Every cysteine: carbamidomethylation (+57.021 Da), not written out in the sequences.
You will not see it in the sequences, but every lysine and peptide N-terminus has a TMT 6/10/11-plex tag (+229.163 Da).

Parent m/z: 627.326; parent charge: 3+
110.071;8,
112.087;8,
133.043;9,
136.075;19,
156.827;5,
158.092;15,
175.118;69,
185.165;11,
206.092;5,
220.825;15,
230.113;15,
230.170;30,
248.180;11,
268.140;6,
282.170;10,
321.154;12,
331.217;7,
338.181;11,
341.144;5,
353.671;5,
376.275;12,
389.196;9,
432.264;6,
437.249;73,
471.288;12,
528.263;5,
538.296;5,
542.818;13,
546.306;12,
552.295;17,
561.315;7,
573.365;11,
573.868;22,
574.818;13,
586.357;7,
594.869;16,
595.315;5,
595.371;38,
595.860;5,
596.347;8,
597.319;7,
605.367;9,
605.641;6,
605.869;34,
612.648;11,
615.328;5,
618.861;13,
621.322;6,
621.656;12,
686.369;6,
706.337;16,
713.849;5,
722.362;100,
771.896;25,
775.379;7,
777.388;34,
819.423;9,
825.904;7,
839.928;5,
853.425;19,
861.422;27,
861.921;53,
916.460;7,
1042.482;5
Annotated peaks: y(1)+ at 175.118 | y(2)+ at 338.181 | y(3)+ at 437.249 | y(6)+ at 777.388 | y(6)++ at 389.196 | y(12)++ at 775.379 | b(1)+ at 331.217 | b(2)+ at 432.264 | b(3)+ at 546.306 | b(4)+ at 706.337 | b(5)+ at 819.423 | b(7)++ at 552.295 | b(10)++ at 722.362 | b(11)++ at 771.896 | b(12)++ at 853.425 | y(1)-NH3+ at 158.092 | y(2)-NH3+ at 321.154 | y(7)-NH3+ at 916.460 | b(10)-NH3++ at 713.849 | p-H2O+++ at 621.322 | p-NH3+++ at 621.656 | int. PQD at 341.144 | imm(R-NH3) at 112.087 | imm(C(cam)) at 133.043 | imm(Y) at 136.075 | tag ion at 230.170
Peptide matches: {"TTNCLQRPQDVYR": "99%"}
Formula: C76[13C]4H131N24[15N]O25S | Explained intensity: 54% | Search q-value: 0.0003 | Peptide ends: one end was not made by the enzyme

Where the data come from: The sample is from Oceanidesulfovibrio marinus. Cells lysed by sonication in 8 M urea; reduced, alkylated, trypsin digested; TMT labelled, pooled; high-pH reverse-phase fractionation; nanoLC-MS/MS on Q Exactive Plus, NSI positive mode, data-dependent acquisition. Sample conditions: run type: fraction series; strain: CS1; material: cells. The proteins had been digested by trypsin. Acquisition: HCD on Q Exactive Plus.